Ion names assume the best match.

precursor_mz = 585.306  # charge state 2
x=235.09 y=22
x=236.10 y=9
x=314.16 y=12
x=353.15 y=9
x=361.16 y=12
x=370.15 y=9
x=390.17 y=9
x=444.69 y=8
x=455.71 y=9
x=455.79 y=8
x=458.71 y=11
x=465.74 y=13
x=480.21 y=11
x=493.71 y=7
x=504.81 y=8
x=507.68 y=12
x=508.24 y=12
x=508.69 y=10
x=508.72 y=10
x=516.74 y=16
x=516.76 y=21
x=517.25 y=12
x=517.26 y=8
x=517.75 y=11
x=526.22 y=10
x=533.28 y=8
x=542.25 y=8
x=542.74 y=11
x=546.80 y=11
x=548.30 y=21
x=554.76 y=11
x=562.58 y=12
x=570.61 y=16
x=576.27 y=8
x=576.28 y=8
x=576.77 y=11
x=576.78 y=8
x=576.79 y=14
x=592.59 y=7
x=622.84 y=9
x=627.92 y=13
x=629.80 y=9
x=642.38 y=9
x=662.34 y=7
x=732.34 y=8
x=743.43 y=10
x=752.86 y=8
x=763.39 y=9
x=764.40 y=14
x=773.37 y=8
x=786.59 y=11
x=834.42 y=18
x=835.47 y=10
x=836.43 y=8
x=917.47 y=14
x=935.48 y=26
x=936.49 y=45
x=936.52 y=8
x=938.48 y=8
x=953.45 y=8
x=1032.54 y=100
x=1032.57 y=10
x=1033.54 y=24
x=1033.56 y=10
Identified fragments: 548.30 -> y4; 662.34 -> y5 +N; 763.39 -> y6 +T; 834.42 -> y7 +A; 935.48 -> y8 +T; 1032.54 -> y9 +P; 516.76 -> y9++; 235.09 -> b2 +HP; 508.24 -> b5 +TAT; 917.47 -> y8-H2O; 576.27 -> parent-H2O++; 835.47 -> y7 13C
Sequences that fit:
* HPTATNPYIR	0.99
Modifications: none; Chemical formula: C52H80N16O15; Theoretical neutral mass: 1168.5989 Da; Intensity explained: 32%; Cleavages seen: 6 of 9; From protein: 60S large subunit ribosomal protein eL18 (A0A7L5NT31); Residues: 16-25; Observed mass: 1168.597 Da

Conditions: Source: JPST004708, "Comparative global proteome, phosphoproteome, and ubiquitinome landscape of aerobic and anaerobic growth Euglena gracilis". The sample was sourced from Euglena gracilis. Recorded for this sample: strain: NIES-48; material: cells; treatment: aerobic; medium: nitrogen-free modified Cramer-Myers medium pH 3.5; extract: K-epsilon-GG ubiquitin remnant peptide enrichment; method: timsTOF HT, 60 min gradient, DDA. The peptides result from digestion with trypsin. Fragment masses are of low resolution, good to about 0.5 m/z.